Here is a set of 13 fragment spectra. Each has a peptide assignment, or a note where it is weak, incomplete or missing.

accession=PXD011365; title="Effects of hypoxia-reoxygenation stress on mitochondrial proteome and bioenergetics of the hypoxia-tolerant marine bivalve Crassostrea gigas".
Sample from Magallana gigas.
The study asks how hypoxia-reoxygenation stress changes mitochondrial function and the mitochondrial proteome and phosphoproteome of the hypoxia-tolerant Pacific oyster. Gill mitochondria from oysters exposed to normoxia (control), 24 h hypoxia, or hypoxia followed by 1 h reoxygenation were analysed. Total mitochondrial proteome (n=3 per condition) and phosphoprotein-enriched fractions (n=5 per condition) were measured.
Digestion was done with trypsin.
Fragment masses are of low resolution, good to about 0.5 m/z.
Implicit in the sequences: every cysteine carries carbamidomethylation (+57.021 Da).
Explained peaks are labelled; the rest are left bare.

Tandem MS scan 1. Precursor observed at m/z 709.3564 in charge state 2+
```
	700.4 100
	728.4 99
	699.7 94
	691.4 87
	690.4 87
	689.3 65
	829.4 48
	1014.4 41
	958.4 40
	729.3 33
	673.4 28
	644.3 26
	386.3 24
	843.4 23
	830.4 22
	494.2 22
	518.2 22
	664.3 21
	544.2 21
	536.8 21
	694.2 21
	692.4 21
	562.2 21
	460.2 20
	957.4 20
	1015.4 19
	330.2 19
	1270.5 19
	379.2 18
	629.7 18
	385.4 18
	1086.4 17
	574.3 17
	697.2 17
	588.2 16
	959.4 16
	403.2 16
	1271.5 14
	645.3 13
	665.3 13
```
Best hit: unassigned

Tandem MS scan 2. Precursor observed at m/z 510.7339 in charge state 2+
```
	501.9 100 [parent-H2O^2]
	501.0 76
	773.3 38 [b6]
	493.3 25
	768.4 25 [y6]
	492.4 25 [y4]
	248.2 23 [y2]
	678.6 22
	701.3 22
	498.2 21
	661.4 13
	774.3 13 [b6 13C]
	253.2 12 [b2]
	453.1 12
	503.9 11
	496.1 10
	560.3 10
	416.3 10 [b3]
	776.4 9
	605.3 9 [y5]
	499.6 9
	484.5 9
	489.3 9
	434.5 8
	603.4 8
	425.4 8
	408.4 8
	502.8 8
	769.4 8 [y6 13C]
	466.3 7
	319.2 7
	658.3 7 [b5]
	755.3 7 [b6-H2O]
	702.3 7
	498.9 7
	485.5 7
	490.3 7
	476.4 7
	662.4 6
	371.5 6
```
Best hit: DHYLEDTK
Confidence: highly likely, 95%
Close rivals: none close

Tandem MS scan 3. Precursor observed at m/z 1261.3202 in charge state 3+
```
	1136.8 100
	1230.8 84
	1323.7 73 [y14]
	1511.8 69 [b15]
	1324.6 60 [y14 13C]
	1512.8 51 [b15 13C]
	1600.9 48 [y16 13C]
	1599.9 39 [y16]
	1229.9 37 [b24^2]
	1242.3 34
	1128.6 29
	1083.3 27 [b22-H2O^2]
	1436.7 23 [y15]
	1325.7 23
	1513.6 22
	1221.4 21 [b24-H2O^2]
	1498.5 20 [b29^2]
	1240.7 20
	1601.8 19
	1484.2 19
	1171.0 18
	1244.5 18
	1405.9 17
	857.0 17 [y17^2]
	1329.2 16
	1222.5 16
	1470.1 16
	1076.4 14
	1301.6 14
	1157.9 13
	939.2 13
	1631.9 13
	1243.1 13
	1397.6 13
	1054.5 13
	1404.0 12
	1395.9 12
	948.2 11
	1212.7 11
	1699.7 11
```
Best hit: NSVVGIESVANLDNVPESGSTIYIPVLNIADGSGGPAR
Confidence: about even, 60%
Close rivals: another sequence or form, about even, 40%

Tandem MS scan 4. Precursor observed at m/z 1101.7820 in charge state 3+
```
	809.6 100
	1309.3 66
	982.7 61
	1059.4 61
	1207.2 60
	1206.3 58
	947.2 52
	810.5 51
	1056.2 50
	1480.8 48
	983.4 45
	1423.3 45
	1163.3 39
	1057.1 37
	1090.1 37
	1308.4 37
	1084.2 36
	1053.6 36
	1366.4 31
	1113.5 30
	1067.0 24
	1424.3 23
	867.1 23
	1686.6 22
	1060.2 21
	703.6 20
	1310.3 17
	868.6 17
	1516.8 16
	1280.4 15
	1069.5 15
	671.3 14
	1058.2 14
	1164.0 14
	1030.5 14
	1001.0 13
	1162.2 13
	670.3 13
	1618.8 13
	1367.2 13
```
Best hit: no confident match

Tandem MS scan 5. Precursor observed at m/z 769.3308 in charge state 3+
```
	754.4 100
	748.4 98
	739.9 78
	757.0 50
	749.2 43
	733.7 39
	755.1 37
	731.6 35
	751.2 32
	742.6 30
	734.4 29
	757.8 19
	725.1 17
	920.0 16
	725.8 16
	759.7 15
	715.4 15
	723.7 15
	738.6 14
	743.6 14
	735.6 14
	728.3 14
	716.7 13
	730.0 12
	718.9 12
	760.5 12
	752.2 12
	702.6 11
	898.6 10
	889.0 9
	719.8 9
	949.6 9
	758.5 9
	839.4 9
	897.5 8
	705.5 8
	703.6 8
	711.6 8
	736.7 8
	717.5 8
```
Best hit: unassigned

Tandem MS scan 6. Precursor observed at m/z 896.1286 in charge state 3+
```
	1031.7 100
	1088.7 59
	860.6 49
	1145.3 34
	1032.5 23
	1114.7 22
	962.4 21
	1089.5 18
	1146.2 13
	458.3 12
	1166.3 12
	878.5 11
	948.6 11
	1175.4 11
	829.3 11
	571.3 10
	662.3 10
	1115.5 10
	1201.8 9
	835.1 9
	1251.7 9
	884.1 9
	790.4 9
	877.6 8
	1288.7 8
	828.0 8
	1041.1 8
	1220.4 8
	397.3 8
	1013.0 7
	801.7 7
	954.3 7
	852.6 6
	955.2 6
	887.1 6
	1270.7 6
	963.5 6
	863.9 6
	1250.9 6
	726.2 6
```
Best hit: unidentified

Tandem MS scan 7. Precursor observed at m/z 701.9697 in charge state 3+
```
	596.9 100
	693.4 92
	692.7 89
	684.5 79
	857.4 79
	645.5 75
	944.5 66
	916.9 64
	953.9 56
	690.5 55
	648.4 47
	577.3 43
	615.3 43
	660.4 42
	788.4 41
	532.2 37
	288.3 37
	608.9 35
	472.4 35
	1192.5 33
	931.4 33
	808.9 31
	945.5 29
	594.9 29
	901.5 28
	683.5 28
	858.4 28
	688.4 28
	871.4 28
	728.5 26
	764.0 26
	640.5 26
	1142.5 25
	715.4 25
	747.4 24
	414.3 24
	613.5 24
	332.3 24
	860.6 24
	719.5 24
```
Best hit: unassigned

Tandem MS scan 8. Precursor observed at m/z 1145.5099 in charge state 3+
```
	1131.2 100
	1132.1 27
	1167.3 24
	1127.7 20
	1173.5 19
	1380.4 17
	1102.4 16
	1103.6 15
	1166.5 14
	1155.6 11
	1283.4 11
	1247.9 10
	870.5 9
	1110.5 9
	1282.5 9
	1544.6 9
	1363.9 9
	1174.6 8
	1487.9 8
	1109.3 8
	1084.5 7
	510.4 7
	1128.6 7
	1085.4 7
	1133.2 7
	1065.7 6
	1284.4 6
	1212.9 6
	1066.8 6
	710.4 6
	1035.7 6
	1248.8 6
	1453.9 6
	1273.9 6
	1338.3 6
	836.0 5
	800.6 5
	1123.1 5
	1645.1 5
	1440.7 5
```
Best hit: no peptide assigned

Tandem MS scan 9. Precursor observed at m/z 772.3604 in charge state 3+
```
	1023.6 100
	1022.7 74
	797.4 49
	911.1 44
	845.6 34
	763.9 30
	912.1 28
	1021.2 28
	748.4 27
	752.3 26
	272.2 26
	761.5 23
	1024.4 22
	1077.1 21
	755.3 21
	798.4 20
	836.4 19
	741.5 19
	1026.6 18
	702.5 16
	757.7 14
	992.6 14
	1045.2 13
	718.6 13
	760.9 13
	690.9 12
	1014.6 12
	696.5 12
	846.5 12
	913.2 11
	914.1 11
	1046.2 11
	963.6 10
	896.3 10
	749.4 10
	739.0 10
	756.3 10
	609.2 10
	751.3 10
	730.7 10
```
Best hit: no confident match

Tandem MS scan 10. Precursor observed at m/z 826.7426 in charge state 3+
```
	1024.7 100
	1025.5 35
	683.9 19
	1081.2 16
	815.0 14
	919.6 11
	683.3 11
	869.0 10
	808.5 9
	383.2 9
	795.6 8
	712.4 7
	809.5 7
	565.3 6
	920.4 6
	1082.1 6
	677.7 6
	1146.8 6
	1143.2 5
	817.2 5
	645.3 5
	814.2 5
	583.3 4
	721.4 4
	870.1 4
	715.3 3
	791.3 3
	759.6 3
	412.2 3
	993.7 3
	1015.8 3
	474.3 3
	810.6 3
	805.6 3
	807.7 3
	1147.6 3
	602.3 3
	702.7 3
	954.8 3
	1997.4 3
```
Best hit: unidentified

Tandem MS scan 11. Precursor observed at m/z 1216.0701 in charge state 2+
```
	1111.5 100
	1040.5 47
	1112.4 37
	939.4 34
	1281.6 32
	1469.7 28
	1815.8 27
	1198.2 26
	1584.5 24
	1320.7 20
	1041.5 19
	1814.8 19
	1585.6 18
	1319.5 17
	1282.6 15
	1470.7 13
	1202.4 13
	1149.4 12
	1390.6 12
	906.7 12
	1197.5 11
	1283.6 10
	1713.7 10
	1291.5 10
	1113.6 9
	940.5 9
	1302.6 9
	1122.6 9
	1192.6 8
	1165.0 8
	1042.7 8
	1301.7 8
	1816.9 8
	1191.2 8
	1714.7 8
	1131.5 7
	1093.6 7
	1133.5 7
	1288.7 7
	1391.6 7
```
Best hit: unassigned

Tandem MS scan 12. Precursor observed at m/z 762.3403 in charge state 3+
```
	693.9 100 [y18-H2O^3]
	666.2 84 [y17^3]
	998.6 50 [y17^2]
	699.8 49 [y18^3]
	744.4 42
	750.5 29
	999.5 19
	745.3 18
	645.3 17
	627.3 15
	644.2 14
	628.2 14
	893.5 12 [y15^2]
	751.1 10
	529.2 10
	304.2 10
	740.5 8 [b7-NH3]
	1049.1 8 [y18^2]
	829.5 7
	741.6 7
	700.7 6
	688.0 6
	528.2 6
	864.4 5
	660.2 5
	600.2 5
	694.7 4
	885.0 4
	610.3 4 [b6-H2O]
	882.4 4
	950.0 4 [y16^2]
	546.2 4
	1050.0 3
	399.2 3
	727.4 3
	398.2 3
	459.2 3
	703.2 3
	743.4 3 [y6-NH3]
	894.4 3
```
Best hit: TSTPLQENNDNSHSNQDEVR
Confidence: highly likely, 90%
Close rivals: none close

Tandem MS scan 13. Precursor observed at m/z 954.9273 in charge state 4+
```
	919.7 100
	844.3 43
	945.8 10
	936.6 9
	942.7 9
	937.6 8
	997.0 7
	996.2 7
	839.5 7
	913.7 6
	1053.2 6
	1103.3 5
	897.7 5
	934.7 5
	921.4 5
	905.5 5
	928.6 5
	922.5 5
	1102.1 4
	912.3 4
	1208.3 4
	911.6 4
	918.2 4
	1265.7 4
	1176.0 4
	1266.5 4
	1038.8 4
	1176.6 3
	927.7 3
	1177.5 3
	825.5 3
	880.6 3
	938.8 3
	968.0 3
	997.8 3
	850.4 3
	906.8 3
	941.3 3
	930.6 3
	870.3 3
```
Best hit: no confident match